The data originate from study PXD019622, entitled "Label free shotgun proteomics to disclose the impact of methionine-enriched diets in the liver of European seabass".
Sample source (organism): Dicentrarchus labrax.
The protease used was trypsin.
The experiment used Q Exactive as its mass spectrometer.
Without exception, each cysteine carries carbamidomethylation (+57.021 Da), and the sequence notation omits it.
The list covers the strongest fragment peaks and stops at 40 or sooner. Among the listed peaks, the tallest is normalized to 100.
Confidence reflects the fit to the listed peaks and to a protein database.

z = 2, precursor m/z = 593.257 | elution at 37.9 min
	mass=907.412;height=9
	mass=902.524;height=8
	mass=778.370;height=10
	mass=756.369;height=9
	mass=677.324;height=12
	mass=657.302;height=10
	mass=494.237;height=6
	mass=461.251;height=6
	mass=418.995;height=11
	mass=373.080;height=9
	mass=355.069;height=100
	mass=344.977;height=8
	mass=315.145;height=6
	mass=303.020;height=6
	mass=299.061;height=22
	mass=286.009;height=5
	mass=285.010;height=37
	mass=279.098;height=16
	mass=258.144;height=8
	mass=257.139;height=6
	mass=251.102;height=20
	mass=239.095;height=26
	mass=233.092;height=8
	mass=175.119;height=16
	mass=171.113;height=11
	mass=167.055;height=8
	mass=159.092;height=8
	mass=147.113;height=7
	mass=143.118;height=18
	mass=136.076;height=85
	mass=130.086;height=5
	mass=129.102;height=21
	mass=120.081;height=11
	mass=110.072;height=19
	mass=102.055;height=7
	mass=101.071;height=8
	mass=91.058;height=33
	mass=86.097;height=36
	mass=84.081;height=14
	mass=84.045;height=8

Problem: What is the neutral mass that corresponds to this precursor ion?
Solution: The neutral mass is 1184.499 Da, from (m/z − 1.00728) × 2.

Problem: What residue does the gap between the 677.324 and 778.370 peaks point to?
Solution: Difference 101.046, in line with threonine (T) (residue mass 101.048).

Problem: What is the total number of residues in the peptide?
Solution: Residue count: 9.

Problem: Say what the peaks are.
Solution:
y1+ +K	147.113
y3+ +WQ	461.251
y5+ +TD	677.324
y6+ +T	778.370
y7+ +E	907.412
b2+ +YD	279.098
y1-H2O+	129.102
y1-NH3+	130.086
y2-NH3+	258.144
a2+	251.102
immonium E-H2O	84.045
immonium K-NH3	84.081
immonium Q	101.071
immonium E	102.055
immonium Y	136.076
immonium W	159.092

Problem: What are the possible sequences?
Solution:
1) YDETTDWQK	confident